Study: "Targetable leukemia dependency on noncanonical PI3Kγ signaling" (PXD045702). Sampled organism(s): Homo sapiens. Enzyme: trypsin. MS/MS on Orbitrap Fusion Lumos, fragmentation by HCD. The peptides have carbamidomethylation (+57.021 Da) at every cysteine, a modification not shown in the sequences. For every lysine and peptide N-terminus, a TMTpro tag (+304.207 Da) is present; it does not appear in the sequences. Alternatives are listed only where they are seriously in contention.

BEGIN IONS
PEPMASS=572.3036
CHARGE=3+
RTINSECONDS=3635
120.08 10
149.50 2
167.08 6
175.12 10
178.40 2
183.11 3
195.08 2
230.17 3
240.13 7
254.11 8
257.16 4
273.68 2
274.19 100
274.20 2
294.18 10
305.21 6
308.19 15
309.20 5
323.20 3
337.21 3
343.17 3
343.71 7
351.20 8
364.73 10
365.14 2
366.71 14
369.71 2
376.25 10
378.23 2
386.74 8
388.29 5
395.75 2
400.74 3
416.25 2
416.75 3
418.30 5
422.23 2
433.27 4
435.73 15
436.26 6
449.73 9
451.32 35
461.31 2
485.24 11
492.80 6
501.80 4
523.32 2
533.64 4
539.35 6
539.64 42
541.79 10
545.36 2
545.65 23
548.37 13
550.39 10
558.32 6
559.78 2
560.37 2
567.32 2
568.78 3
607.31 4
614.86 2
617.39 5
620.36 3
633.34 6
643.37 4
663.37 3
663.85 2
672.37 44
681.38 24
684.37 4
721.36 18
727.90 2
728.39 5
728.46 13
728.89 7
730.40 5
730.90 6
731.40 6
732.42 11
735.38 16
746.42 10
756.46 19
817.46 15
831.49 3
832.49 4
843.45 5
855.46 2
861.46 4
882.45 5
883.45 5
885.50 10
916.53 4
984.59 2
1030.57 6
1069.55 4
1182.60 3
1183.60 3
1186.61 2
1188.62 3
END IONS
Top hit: RGS[+79.9663]NVALMLDVR
Posterior probability: 0.99
Also possible: n/a
Modified residues: phosphorylation on S3 | Formula: C63[13C]7H125N20[15N]2O23PS | Precursor mass error: -1.9 ppm | Explained intensity: 43% | Cleavages seen: 9 of 11 | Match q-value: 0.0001 | Observed mass: 1713.889 Da | Order taken from the database: R1-S3
Fragment annotation: 175.12 (y1+); 274.19 (y2+); 633.34 (y5+); 746.42 (y6+); 817.46 (y7+); 916.53 (y8+); 1030.57 (y9+); 343.17 (b3++); 449.73 (b5++); 485.24 (b6++); 541.79 (b7++); 607.31 (b8++); 663.85 (b9++); 721.36 (b10++); 257.16 (y2-NH3+); 294.18 (b3-H3PO4++); 351.20 (b4-H3PO4++); 400.74 (b5-H3PO4++); 436.26 (b6-H3PO4++); 984.59 (b7-H3PO4+); 492.80 (b7-H3PO4++); 558.32 (b8-H3PO4++); 614.86 (b9-H3PO4++); 672.37 (b10-H3PO4++); 539.64 (parent-H3PO4+++); 305.21 (cleaved tag)